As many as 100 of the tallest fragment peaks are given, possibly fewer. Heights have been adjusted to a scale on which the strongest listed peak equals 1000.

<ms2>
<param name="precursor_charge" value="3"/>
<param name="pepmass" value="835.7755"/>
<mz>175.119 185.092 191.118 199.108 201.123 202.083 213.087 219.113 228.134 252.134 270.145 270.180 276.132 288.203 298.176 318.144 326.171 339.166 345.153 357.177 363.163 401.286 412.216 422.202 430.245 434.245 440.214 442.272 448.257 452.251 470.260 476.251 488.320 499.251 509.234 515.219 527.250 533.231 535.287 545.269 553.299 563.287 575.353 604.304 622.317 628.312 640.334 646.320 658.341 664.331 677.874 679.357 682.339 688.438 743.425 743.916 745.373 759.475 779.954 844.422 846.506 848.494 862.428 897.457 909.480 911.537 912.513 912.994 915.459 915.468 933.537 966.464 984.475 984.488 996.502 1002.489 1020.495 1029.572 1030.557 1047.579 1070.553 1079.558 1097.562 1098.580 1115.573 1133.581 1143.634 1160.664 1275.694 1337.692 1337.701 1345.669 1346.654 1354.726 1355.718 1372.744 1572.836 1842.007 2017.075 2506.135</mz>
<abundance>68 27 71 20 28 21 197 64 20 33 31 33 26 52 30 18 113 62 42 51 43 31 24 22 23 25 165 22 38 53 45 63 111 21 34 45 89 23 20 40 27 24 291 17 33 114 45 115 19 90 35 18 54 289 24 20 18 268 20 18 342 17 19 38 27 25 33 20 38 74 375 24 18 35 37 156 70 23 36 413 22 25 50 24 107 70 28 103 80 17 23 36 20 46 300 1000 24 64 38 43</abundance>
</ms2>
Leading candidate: AFGSLSTPTASLPDLNSSALSSILR
How sure: 99%
Not ruled out: none
Calculated mass: 2504.3122 Da
Intensity explained: 82%
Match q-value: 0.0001
Peak labels: [(1372.744, "y13"), (1047.579, "y10"), (933.537, "y9"), (846.506, "y8"), (1355.718, "y13-NH3"), (575.353, "y5"), (688.438, "y6"), (759.475, "y7"), (213.087, "int. PD"), (440.214, "int. PDLN"), (1002.489, "b11-H2O"), (646.320, "b7-H2O"), (326.171, "int. LPD"), (488.320, "y4"), (1115.573, "b12-H2O"), (1160.664, "y11"), (664.331, "b7"), (527.250, "int. PDLNS"), (1275.694, "y12"), (191.118, "a2"), (1133.581, "b12"), (1020.495, "b11"), (175.119, "y1"), (219.113, "b2"), (1842.007, "y18"), (476.251, "b5"), (288.203, "y2"), (357.177, "int. PTAS"), (1354.726, "y13-H2O"), (470.260, "int. PTASL"), (363.163, "b4"), (345.153, "b4-H2O"), (545.269, "b6-H2O"), (915.459, "b10-H2O"), (448.257, "a5"), (1345.669, "b14"), (1030.557, "y10-NH3"), (677.874, "y13-H2O++"), (252.134, "int. PTA-H2O"), (912.513, "y18-H2O++"), (270.145, "int. PTA"), (401.286, "y3"), (298.176, "int. SLP"), (201.123, "int. SL"), (1143.634, "y11-NH3"), (185.092, "int. PD-CO"), (276.132, "b3"), (743.425, "y14++"), (563.287, "b6"), (1029.572, "y10-H2O"), (202.083, "int. NS"), (535.287, "a6"), (199.108, "int. TP"), (228.134, "int. LN"), (912.994, "y18-NH3++"), (862.428, "b9"), (844.422, "b9-H2O")]

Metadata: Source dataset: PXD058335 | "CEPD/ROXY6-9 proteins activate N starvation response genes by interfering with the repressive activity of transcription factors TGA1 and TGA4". Source species: Arabidopsis thaliana. Digestion of the proteins employed trypsin. Spectra were acquired on Q Exactive HF. Charge deconvolution was applied to those fragments whose charge was readable.